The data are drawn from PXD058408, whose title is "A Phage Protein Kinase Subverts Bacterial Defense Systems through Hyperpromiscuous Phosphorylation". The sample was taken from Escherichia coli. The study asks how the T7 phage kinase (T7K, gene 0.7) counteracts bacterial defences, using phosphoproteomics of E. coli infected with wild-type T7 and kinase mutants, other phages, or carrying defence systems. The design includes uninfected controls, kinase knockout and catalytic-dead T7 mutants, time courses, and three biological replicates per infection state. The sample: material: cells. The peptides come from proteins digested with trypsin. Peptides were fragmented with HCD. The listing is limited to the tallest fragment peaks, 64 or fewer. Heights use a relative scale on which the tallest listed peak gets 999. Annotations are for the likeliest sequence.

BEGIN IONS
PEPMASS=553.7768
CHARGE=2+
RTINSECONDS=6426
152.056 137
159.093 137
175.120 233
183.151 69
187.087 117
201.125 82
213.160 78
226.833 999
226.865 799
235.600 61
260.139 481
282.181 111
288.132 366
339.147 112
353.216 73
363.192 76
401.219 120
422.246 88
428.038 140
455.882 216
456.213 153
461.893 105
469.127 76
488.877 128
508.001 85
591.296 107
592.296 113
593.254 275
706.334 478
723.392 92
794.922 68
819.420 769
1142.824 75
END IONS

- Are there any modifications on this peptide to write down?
  Modifications to report: none.

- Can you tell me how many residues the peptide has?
  Number of residues: 8.

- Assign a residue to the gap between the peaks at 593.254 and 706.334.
  The interval measures 113.080 and matches leucine or isoleucine (L/I), residue mass 113.084.

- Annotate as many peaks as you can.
  159.093 (immonium W), 175.120 (y1+), 260.139 (a2+), 288.132 (b2+), 401.219 (b3+), 593.254 (y4+), 706.334 (y5+), 819.420 (y6+)

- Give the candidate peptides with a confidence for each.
  TWLLWCER
Estimated confidence: high

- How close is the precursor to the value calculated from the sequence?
  Referenced to the computed m/z of 553.7762, the error is +1.0 ppm.

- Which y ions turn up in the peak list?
  y1, y4, y5 and y6.

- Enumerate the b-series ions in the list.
  b2 and b3.

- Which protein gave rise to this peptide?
  tRNA sulfurtransferase (thiI, Q8XE74), residues 451 to 458.